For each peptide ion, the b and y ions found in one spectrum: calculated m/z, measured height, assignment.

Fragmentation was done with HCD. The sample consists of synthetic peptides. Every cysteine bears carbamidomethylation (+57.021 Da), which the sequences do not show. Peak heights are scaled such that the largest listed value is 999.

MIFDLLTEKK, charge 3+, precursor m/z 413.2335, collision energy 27
- 138.11:10 "y2^2"
- 147.11:110 "y1"
- 245.13:250 "b2"
- 253.15:60 "y4^2"
- 275.21:340 "y2"
- 309.69:40 "y5^2"
- 366.24:130 "y6^2"
- 392.20:20 "b3"
- 404.25:100 "y3"
- 423.75:140 "y7^2"
- 497.28:999 "y8^2"
- 505.30:809 "y4"
- 507.23:210 "b4"
- 553.83:340 "y9^2"
- 618.38:450 "y5"
- 620.31:50 "b5"
- 731.47:440 "y6"
- 846.49:569 "y7"
- 993.56:190 "y8"

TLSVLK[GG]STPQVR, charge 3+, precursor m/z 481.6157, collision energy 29
- 175.12:130 "y1"
- 215.14:320 "b2"
- 250.15:150 "y4^2"
- 274.19:50 "y2"
- 300.68:30 "y5^2"
- 302.17:80 "b3"
- 401.24:30 "b4"
- 402.25:60 "y3"
- 465.26:200 "y7^2"
- 499.30:999 "y4"
- 514.32:30 "b5"
- 521.80:360 "y8^2"
- 571.34:40 "y9^2"
- 600.35:250 "y5"
- 614.85:140 "y10^2"
- 687.38:729 "y6"
- 929.52:200 "y7"
- 1042.60:100 "y8"

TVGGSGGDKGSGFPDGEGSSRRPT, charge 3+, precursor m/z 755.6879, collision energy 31
- 201.12:266 "b2"
- 258.14:33 "b3"
- 380.71:100 "y7^2"
- 473.74:633 "y9^2"
- 579.78:67 "y11^2"
- 681.82:33 "y13^2"
- 725.34:67 "y14^2"
- 753.85:233 "y15^2"
- 817.90:266 "y16^2"
- 875.41:67 "y17^2"
- 903.92:67 "y18^2"
- 932.43:133 "y19^2"
- 946.47:67 "y9"
- 975.95:67 "y20^2"
- 1004.46:67 "y21^2"
- 1024.97:133 "b22^2"
- 1032.97:999 "y22^2"
- 1319.59:67 "b15"

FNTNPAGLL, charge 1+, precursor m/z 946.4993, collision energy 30
- 262.12:60 "b2"
- 302.21:40 "y3"
- 363.17:90 "b3"
- 373.24:30 "y4"
- 470.30:999 "y5"
- 477.21:70 "b4"
- 574.26:30 "b5"
- 584.34:60 "y6"
- 645.30:120 "b6"
- 702.32:100 "b7"
- 815.40:210 "b8"

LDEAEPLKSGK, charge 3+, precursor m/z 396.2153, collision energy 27
- 147.11:50 "y1"
- 204.13:50 "y2"
- 229.12:300 "b2"
- 291.17:250 "y3"
- 315.20:589 "y6^2"
- 358.16:30 "b3"
- 379.72:30 "y7^2"
- 415.24:180 "y8^2"
- 419.26:190 "y4"
- 429.20:20 "b4"
- 479.76:200 "y9^2"
- 532.35:80 "y5"
- 537.28:589 "y10^2"
- 558.24:10 "b5"
- 629.40:999 "y6"
- 758.44:130 "y7"
- 829.48:190 "y8"